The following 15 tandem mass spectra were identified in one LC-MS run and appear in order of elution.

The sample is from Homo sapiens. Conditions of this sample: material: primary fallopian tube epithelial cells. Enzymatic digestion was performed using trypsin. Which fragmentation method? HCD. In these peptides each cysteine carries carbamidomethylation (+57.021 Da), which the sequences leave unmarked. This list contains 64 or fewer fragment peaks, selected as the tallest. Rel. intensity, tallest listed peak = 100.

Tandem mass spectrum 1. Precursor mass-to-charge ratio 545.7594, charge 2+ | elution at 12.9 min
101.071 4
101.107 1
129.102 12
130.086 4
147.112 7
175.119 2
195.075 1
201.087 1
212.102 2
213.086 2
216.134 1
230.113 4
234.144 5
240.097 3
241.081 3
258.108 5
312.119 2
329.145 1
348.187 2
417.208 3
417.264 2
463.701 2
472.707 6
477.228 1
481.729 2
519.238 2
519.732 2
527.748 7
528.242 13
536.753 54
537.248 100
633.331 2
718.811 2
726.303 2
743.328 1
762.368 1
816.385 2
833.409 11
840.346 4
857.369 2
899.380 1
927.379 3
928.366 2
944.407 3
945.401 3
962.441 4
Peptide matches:
1. QEAERENSK | 99%
Annotation: 147.112 -> y1+; 234.144 -> y2+; 348.187 -> y3+; 477.228 -> y4+; 633.331 -> y5+; 762.368 -> y6+; 833.409 -> y7+; 417.208 -> y7++; 962.441 -> y8+; 481.729 -> y8++; 258.108 -> b2+; 329.145 -> b3+; 743.328 -> b6+; 857.369 -> b7+; 944.407 -> b8+; 472.707 -> b8++; 129.102 -> y1-H2O+; 130.086 -> y1-NH3+; 216.134 -> y2-H2O+; 816.385 -> y7-NH3+; 240.097 -> b2-H2O+; 241.081 -> b2-NH3+; 312.119 -> b3-NH3+; 726.303 -> b6-NH3+; 840.346 -> b7-NH3+; 927.379 -> b8-NH3+; 463.701 -> b8-H2O++; 101.071 -> a1+; 230.113 -> a2+; 536.753 -> parent-H2O++; 537.248 -> parent-NH3++; 201.087 -> int(EA); 101.107 -> immonium K

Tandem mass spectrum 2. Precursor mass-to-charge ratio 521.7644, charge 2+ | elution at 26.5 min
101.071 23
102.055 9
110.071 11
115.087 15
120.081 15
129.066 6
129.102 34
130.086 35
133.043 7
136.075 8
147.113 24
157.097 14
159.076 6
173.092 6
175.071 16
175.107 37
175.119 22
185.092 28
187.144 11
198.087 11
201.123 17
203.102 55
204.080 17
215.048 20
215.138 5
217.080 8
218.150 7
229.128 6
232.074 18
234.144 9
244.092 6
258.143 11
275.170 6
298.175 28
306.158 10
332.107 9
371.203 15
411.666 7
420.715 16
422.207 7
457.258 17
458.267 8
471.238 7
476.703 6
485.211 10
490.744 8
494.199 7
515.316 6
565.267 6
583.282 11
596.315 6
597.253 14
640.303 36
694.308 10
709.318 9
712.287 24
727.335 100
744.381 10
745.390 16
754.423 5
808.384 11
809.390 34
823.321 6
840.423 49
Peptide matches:
1. TTISGPDHSK | 99%
Annotation: 147.113 -> y1+; 234.144 -> y2+; 371.203 -> y3+; 583.282 -> y5+; 640.303 -> y6+; 727.335 -> y7+; 840.423 -> y8+; 420.715 -> y8++; 471.238 -> y9++; 203.102 -> b2+; 129.102 -> y1-H2O+; 130.086 -> y1-NH3+; 565.267 -> y5-H2O+; 709.318 -> y7-H2O+; 185.092 -> b2-H2O+; 298.175 -> b3-H2O+; 175.107 -> a2+; 187.144 -> int(TI-CO); 201.123 -> int(IS); 215.138 -> int(TI); 258.143 -> int(ISG); 110.071 -> immonium H

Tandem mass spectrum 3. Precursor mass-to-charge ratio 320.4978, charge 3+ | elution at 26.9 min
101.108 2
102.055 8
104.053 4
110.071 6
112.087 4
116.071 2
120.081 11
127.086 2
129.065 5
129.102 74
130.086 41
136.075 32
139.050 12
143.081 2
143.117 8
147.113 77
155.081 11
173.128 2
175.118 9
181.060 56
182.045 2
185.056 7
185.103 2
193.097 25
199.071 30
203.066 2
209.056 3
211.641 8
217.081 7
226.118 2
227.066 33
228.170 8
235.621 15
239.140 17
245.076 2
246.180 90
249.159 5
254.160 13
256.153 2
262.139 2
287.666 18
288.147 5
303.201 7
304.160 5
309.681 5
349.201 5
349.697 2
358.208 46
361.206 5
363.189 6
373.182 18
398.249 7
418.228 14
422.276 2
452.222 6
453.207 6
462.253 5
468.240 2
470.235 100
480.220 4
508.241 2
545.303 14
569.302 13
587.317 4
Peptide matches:
1. EDPRTDVK | 99%
Annotation: 147.113 -> y1+; 246.180 -> y2+; 361.206 -> y3+; 462.253 -> y4+; 309.681 -> y5++; 358.208 -> y6++; 239.140 -> y6+++; 245.076 -> b2+; 129.102 -> y1-H2O+; 130.086 -> y1-NH3+; 228.170 -> y2-H2O+; 349.201 -> y6-H2O++; 349.697 -> y6-NH3++; 227.066 -> b2-H2O+; 480.220 -> b4-H2O+; 102.055 -> a1+; 217.081 -> a2+; 373.182 -> int(RTD); 470.235 -> int(DPRT); 569.302 -> int(PRTDV); 101.108 -> immonium K; 112.087 -> immonium R-NH3

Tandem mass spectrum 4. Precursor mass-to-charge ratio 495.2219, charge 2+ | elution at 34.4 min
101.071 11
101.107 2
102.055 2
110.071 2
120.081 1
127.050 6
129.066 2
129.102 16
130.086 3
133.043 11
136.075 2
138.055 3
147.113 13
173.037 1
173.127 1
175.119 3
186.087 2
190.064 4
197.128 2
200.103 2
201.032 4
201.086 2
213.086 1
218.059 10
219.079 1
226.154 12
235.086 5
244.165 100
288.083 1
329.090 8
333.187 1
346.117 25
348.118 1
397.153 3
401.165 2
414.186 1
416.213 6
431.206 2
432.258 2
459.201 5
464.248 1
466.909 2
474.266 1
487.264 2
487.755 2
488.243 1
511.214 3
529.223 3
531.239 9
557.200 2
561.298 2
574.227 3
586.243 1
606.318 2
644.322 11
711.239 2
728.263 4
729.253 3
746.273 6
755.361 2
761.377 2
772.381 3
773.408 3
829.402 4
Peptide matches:
1. CGQLDGDPK | 99%
Annotation: 147.113 -> y1+; 244.165 -> y2+; 416.213 -> y4+; 531.239 -> y5+; 644.322 -> y6+; 772.381 -> y7+; 829.402 -> y8+; 218.059 -> b2+; 346.117 -> b3+; 459.201 -> b4+; 574.227 -> b5+; 746.273 -> b7+; 129.102 -> y1-H2O+; 130.086 -> y1-NH3+; 226.154 -> y2-H2O+; 755.361 -> y7-NH3+; 329.090 -> b3-NH3+; 557.200 -> b5-NH3+; 728.263 -> b7-H2O+; 729.253 -> b7-NH3+; 133.043 -> a1+; 190.064 -> a2+; 431.206 -> a4+; 186.087 -> int(GQ); 213.086 -> int(DP); 288.083 -> int(DGD); 401.165 -> int(LDGD); 101.071 -> immonium Q; 101.107 -> immonium K

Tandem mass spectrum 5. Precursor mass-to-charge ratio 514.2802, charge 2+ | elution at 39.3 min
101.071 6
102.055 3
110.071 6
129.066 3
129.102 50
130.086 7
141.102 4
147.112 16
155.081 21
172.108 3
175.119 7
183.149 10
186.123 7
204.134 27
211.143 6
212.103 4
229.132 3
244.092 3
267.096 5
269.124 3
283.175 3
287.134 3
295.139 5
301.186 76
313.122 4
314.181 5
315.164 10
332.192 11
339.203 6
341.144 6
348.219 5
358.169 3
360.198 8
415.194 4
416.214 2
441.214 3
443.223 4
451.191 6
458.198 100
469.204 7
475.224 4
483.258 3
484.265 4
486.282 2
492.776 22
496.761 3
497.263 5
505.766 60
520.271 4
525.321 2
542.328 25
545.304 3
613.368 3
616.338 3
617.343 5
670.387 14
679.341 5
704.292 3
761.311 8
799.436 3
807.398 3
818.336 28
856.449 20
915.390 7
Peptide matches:
1. (carb)-KGEGAPIQGK | 99%
Annotation: 147.112 -> y1+; 204.134 -> y2+; 332.192 -> y3+; 542.328 -> y5+; 613.368 -> y6+; 670.387 -> y7+; 799.436 -> y8+; 856.449 -> y9+; 172.108 -> b1+; 229.132 -> b2+; 358.169 -> b3+; 415.194 -> b4+; 129.102 -> y1-H2O+; 130.086 -> y1-NH3+; 186.123 -> y2-H2O+; 314.181 -> y3-H2O+; 315.164 -> y3-NH3+; 212.103 -> b2-NH3+; 341.144 -> b3-NH3+; 469.204 -> b5-NH3+; 679.341 -> b7-NH3+; 807.398 -> b8-NH3+; 505.766 -> parent-NH3++; 244.092 -> int(GEG); 339.203 -> int(PIQ); 101.071 -> immonium Q; 102.055 -> immonium E

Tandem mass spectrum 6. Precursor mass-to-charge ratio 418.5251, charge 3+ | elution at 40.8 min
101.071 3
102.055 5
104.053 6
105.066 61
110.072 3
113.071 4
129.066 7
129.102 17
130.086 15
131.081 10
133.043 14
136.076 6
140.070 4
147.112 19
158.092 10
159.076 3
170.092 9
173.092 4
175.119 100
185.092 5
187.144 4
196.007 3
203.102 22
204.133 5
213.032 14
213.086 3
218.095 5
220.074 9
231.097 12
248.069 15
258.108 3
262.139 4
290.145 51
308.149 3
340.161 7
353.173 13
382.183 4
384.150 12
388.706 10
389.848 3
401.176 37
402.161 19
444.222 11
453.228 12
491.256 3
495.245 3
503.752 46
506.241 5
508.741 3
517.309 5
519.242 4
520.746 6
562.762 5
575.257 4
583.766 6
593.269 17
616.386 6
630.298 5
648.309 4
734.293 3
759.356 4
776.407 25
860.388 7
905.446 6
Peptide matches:
1. SCTECVRVDK | 99%
Annotation: 147.112 -> y1+; 262.139 -> y2+; 517.309 -> y4+; 776.407 -> y6+; 388.706 -> y6++; 905.446 -> y7+; 453.228 -> y7++; 503.752 -> y8++; 583.766 -> y9++; 248.069 -> b2+; 129.102 -> y1-H2O+; 130.086 -> y1-NH3+; 444.222 -> y7-H2O++; 575.257 -> y9-NH3++; 220.074 -> a2+; 102.055 -> immonium E; 133.043 -> immonium C(cam)

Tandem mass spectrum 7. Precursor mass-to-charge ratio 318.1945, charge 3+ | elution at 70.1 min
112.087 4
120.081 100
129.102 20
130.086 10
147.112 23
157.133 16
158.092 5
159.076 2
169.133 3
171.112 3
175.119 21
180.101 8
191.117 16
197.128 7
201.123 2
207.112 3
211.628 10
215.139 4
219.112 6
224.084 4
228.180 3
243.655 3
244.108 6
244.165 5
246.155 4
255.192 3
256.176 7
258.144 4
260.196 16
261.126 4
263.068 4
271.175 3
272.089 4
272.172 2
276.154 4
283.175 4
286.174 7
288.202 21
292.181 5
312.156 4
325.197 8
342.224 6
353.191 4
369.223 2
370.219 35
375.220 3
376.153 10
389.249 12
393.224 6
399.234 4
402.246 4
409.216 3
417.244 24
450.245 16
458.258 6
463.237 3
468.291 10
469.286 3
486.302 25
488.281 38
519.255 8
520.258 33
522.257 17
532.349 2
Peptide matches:
1. RVNPPTLR | 99%
Annotation: 175.119 -> y1+; 288.202 -> y2+; 389.249 -> y3+; 486.302 -> y4+; 243.655 -> y4++; 292.181 -> y5++; 256.176 -> b2+; 370.219 -> b3+; 158.092 -> y1-NH3+; 271.175 -> y2-NH3+; 468.291 -> y4-H2O+; 283.175 -> y5-H2O++; 120.081 -> b2-NH3++; 353.191 -> b3-NH3+; 450.245 -> b4-NH3+; 228.180 -> a2+; 342.224 -> a3+; 197.128 -> int(TL-H2O); 215.139 -> int(TL); 112.087 -> immonium R-NH3

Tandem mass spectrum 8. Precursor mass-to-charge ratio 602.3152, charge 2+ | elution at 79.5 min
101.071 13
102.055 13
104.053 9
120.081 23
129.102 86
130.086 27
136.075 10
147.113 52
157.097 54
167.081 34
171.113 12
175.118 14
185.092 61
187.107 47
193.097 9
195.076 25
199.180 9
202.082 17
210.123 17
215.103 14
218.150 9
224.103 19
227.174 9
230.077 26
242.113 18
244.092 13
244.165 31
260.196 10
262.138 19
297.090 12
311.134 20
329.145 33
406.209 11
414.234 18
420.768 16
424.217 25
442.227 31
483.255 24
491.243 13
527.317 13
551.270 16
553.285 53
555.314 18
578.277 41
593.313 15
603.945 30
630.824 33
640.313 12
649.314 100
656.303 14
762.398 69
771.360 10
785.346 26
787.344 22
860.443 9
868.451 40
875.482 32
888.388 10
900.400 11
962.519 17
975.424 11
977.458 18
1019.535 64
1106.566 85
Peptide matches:
1. PSGSLIASTQDK | 99%
Annotation: 147.113 -> y1+; 262.138 -> y2+; 491.243 -> y4+; 578.277 -> y5+; 649.314 -> y6+; 762.398 -> y7+; 875.482 -> y8+; 962.519 -> y9+; 1019.535 -> y10+; 1106.566 -> y11+; 185.092 -> b2+; 242.113 -> b3+; 329.145 -> b4+; 442.227 -> b5+; 555.314 -> b6+; 129.102 -> y1-H2O+; 130.086 -> y1-NH3+; 167.081 -> b2-H2O+; 224.103 -> b3-H2O+; 311.134 -> b4-H2O+; 424.217 -> b5-H2O+; 157.097 -> a2+; 414.234 -> a5+; 527.317 -> a6+; 593.313 -> parent-H2O++; 199.180 -> int(LI-CO); 227.174 -> int(LI); 244.092 -> int(QD); 101.071 -> immonium Q

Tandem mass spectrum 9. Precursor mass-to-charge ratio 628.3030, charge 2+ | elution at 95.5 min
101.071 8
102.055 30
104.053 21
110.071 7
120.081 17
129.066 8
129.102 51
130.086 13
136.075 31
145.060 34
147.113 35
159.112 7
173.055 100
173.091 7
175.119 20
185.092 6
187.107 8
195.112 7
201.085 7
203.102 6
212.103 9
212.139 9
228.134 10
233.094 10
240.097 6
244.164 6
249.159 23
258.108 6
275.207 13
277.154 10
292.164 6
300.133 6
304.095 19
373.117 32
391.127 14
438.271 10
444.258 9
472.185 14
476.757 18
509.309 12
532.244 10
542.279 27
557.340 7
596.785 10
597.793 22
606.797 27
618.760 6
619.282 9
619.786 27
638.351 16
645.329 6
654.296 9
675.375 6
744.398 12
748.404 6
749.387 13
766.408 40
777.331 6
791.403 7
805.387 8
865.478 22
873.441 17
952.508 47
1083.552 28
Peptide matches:
1. (carb)-EMSVQEAYKK | 99%
Annotation: 147.113 -> y1+; 275.207 -> y2+; 438.271 -> y3+; 509.309 -> y4+; 638.351 -> y5+; 766.408 -> y6+; 865.478 -> y7+; 952.508 -> y8+; 476.757 -> y8++; 1083.552 -> y9+; 542.279 -> y9++; 173.055 -> b1+; 304.095 -> b2+; 391.127 -> b3+; 129.102 -> y1-H2O+; 130.086 -> y1-NH3+; 748.404 -> y6-H2O+; 749.387 -> y6-NH3+; 373.117 -> b3-H2O+; 472.185 -> b4-H2O+; 145.060 -> a1+; 619.786 -> parent-NH3++; 159.112 -> int(SV-CO); 173.091 -> int(EA-CO); 187.107 -> int(SV); 201.085 -> int(EA); 228.134 -> int(VQ); 240.097 -> int(QE-H2O); 258.108 -> int(QE); 292.164 -> int(YK); 101.071 -> immonium Q; 102.055 -> immonium E; 104.053 -> immonium M; 136.075 -> immonium Y

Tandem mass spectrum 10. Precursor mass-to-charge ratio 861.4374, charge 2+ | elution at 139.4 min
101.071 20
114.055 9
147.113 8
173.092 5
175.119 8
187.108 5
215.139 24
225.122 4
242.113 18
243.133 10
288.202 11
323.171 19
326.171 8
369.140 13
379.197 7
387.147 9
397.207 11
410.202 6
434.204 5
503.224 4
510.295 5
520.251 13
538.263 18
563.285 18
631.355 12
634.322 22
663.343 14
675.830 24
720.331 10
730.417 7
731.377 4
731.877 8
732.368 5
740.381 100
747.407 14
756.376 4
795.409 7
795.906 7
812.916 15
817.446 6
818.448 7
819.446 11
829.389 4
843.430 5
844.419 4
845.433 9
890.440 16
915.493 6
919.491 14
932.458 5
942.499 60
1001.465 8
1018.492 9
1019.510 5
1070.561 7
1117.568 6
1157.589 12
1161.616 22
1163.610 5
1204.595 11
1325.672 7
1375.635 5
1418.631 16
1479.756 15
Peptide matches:
1. (carb)-AQPGPASQPDVSLQQR | 90%
Annotation: 175.119 -> y1+; 631.355 -> y5+; 730.417 -> y6+; 942.499 -> y8+; 1070.561 -> y9+; 1157.589 -> y10+; 1325.672 -> y12+; 663.343 -> y12++; 1479.756 -> y14+; 740.381 -> y14++; 731.377 -> y14-H2O++; 795.409 -> y15-H2O++; 323.171 -> int(PGPA); 410.202 -> int(PGPAS); 538.263 -> int(PGPASQ); 101.071 -> immonium Q; 795.906 -> y15-H2O++ isotope

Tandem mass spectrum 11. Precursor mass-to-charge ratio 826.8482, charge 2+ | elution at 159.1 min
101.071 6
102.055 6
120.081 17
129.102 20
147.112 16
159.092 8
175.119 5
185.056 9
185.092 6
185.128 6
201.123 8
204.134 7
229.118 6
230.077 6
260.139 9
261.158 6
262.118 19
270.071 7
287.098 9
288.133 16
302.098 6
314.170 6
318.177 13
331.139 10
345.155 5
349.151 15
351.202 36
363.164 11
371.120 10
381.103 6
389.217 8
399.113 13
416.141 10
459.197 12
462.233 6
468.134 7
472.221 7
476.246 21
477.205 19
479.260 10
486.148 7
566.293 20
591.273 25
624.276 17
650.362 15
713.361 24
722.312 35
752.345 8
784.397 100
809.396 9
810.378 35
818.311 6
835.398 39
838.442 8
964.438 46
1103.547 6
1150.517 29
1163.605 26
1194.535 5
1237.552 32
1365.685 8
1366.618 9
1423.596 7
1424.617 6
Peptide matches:
1. NN(deam)GESWELMDSAGNK | 95%
Annotation: 147.112 -> y1+; 261.158 -> y2+; 318.177 -> y3+; 389.217 -> y4+; 476.246 -> y5+; 591.273 -> y6+; 722.312 -> y7+; 835.398 -> y8+; 964.438 -> y9+; 1150.517 -> y10+; 1237.552 -> y11+; 230.077 -> b2+; 287.098 -> b3+; 416.141 -> b4+; 129.102 -> y1-H2O+; 270.071 -> b3-NH3+; 399.113 -> b4-NH3+; 486.148 -> b5-NH3+; 302.098 -> int(N(deam)GE); 102.055 -> immonium E; 159.092 -> immonium W

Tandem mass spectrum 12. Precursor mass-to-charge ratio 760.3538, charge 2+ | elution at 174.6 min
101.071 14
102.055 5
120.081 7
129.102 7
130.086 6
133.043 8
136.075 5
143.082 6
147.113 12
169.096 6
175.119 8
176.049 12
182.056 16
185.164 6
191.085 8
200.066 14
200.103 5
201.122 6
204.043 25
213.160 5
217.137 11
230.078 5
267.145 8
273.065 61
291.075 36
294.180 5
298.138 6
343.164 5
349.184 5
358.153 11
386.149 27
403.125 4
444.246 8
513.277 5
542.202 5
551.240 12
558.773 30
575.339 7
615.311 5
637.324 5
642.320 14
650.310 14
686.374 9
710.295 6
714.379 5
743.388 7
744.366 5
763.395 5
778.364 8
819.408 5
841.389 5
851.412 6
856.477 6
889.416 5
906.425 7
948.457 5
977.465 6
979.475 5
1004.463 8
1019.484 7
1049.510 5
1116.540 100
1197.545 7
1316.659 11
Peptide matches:
1. (carb)-CSLPAEEDSVLEK | 99%
Annotation: 147.113 -> y1+; 575.339 -> y5+; 819.408 -> y7+; 948.457 -> y8+; 1019.484 -> y9+; 1116.540 -> y10+; 558.773 -> y10++; 615.311 -> y11++; 1316.659 -> y12+; 204.043 -> b1+; 291.075 -> b2+; 129.102 -> y1-H2O+; 130.086 -> y1-NH3+; 273.065 -> b2-H2O+; 386.149 -> b3-H2O+; 176.049 -> a1+; 169.096 -> int(PA); 185.164 -> int(VL-CO); 201.122 -> int(SL); 213.160 -> int(VL); 298.138 -> int(PAE); 102.055 -> immonium E; 133.043 -> immonium C(cam)

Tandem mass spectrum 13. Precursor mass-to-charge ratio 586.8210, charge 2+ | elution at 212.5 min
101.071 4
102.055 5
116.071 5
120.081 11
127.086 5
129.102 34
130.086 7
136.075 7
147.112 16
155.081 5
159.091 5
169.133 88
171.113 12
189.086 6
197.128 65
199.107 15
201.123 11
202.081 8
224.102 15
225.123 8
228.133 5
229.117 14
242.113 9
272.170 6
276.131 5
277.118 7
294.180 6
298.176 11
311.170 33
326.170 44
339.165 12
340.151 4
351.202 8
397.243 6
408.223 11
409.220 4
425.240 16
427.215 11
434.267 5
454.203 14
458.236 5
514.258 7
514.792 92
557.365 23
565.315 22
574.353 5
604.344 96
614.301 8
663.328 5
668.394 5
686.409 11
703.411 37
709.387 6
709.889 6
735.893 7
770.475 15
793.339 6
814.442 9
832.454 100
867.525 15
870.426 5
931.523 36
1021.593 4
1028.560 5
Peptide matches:
1. (carb)-TPVEVPVGGFK | 99%
Annotation: 147.112 -> y1+; 294.180 -> y2+; 351.202 -> y3+; 408.223 -> y4+; 604.344 -> y6+; 703.411 -> y7+; 832.454 -> y8+; 931.523 -> y9+; 514.792 -> y10++; 242.113 -> b2+; 129.102 -> y1-H2O+; 130.086 -> y1-NH3+; 814.442 -> y8-H2O+; 224.102 -> b2-H2O+; 169.133 -> int(PV-CO); 197.128 -> int(PV); 201.123 -> int(VE-CO); 229.117 -> int(VE); 311.170 -> int(PVGG); 326.170 -> int(PVE); 425.240 -> int(PVEV); 458.236 -> int(PVGGF); 102.055 -> immonium E; 120.081 -> immonium F

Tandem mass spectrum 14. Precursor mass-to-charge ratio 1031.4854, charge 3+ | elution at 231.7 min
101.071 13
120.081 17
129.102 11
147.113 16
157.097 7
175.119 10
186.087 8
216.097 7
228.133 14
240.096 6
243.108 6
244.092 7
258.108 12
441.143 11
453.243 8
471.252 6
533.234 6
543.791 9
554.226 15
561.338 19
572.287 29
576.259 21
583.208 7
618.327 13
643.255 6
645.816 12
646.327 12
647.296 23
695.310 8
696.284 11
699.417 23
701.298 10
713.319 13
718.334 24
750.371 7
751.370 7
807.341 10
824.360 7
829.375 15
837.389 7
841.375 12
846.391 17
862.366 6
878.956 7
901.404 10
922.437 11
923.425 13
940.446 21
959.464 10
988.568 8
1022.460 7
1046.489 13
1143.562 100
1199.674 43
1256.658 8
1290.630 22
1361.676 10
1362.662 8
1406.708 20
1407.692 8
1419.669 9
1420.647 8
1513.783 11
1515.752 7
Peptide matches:
1. QGGQGDGIQVNSQFQQEFPSLQAAGDQEK selected as M+1 | 90%
Annotation: 147.113 -> y1+; 576.259 -> y5+; 647.296 -> y6+; 718.334 -> y7+; 846.391 -> y8+; 959.464 -> y9+; 1143.562 -> y11+; 572.287 -> y11++; 1290.630 -> y12+; 645.816 -> y12++; 1419.669 -> y13+; 186.087 -> b2+; 243.108 -> b3+; 713.319 -> b8+; 841.375 -> b9+; 940.446 -> b10+; 129.102 -> y1-H2O+; 701.298 -> y7-NH3+; 829.375 -> y8-NH3+; 583.208 -> b7-NH3+; 695.310 -> b8-H2O+; 696.284 -> b8-NH3+; 824.360 -> b9-NH3+; 922.437 -> b10-H2O+; 923.425 -> b10-NH3+; 101.071 -> a1+; 216.097 -> int(SQ); 228.133 -> int(QV); 240.096 -> int(QE-H2O); 244.092 -> int(DQ); 258.108 -> int(QE); 533.234 -> int(FQQE); 120.081 -> immonium F

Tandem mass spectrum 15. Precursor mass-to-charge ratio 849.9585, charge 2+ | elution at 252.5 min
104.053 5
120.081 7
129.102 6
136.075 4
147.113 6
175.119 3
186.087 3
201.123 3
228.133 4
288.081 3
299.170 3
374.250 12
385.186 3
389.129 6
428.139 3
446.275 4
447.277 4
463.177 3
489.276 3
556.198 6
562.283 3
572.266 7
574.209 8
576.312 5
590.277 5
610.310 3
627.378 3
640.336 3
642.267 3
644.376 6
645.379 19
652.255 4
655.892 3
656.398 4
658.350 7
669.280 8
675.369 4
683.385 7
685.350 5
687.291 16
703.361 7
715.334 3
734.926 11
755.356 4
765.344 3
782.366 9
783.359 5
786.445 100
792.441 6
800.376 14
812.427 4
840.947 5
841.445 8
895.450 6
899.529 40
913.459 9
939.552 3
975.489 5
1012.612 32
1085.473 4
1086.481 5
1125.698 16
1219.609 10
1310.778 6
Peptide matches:
1. DDGTGQLLLPLSDARK | 99%
Annotation: 147.113 -> y1+; 374.250 -> y3+; 489.276 -> y4+; 576.312 -> y5+; 786.445 -> y7+; 899.529 -> y8+; 1012.612 -> y9+; 1125.698 -> y10+; 627.378 -> y11++; 1310.778 -> y12+; 655.892 -> y12++; 734.926 -> y14++; 792.441 -> y15++; 288.081 -> b3+; 389.129 -> b4+; 574.209 -> b6+; 687.291 -> b7+; 800.376 -> b8+; 913.459 -> b9+; 129.102 -> y1-H2O+; 428.139 -> b5-H2O+; 556.198 -> b6-H2O+; 669.280 -> b7-H2O+; 782.366 -> b8-H2O+; 895.450 -> b9-H2O+; 840.947 -> parent-H2O++; 841.445 -> parent-NH3++; 186.087 -> int(GQ); 201.123 -> int(LS); 299.170 -> int(GQL); 640.336 -> int(PLSDAR); 656.398 -> y12++ isotope